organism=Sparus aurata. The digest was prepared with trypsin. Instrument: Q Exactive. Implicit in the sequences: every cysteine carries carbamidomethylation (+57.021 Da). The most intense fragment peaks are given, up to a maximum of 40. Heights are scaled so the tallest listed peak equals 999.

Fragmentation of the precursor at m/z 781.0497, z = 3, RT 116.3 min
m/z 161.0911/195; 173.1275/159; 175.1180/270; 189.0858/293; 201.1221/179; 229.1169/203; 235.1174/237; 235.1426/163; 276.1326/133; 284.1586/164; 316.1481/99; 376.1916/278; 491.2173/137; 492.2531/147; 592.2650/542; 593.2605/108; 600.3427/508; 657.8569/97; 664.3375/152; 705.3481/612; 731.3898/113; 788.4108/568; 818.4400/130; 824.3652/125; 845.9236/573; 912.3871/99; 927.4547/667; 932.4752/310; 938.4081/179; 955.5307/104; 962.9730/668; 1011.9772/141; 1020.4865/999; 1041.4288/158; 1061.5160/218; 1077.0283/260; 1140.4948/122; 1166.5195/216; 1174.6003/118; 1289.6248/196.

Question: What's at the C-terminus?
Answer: The residue is arginine (R).

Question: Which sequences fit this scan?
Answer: TSIDAYDNFDNISLAQRLER [99%]

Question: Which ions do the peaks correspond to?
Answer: {"y17++": 1020.49, "y16++": 962.97, "y15++": 927.45, "y14++": 845.92, "y13++": 788.41, "y10++": 600.34, "b2": 189.09, "y1": 175.12, "y18++": 1077.03, "internal ID": 229.12, "a2": 161.09, "internal SI": 201.12, "b3-H2O": 284.16, "internal SI-CO": 173.13, "y17-NH3++": 1011.98, "y12++": 731.39, "y8-NH3": 955.53, "internal SID": 316.15, "y11++": 657.86}
Probably co-isolated: HPSAVTACNLDLENLITDSNR/3 at m/z 780.71, with b2 235.12, y3 376.19, y4 491.22, b5 492.25, y5 592.27, b7 664.34, y6 705.35, b8 824.37, y8 932.48, b9 938.41, y9 1061.52, b11 1166.52, y10 1174.60, y11 1289.62